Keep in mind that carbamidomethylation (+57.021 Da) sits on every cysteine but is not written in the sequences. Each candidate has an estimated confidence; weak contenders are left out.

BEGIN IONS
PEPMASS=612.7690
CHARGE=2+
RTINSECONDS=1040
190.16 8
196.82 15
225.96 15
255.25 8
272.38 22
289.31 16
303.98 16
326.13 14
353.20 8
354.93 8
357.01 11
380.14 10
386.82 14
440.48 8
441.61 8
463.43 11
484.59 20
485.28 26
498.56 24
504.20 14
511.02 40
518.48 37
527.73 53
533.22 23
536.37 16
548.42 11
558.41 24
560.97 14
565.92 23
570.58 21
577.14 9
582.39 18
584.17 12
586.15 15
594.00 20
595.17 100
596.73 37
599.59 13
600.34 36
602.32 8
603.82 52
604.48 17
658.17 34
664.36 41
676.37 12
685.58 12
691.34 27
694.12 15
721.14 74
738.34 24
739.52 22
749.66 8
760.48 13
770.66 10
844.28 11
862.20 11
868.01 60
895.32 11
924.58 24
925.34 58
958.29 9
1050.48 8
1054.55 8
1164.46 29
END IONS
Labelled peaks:
303.98,y2
357.01,b4
504.20,y4 or b5
527.73,y9++
560.97,b6
603.82,parent-H2O++
664.36,y5
721.14,y6
868.01,y7
925.34,y8
1050.48,b10
1054.55,y9
Peptide call: VAEGFGCEAER
Probability correct: 0.99
PTMs: only the fixed ones
Elemental formula: C50H77N15O19S
Monoisotopic mass: 1223.5241 Da
Bond coverage: 7 of 10
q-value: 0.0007
Neutral mass: 1223.523 Da
Residues the ladder does not order: V1-A2, C7-A9

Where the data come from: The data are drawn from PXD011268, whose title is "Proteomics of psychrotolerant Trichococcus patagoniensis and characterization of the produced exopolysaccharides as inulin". Sample origin: Trichococcus patagoniensis. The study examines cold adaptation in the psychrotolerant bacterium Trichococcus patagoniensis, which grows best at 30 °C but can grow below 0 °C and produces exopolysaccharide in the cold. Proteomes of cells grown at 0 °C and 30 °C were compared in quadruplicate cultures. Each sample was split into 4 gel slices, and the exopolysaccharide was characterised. Sample details: strain: DSM 18806T; material: cells; treatment: growth at 30 °C; extract: French press lysate, in-gel tryptic digest; fraction: gel slice b. Digestion protease: trypsin. Spectra were recorded on LTQ Orbitrap using CID fragmentation. Fragment m/z values are accurate only to about 0.5.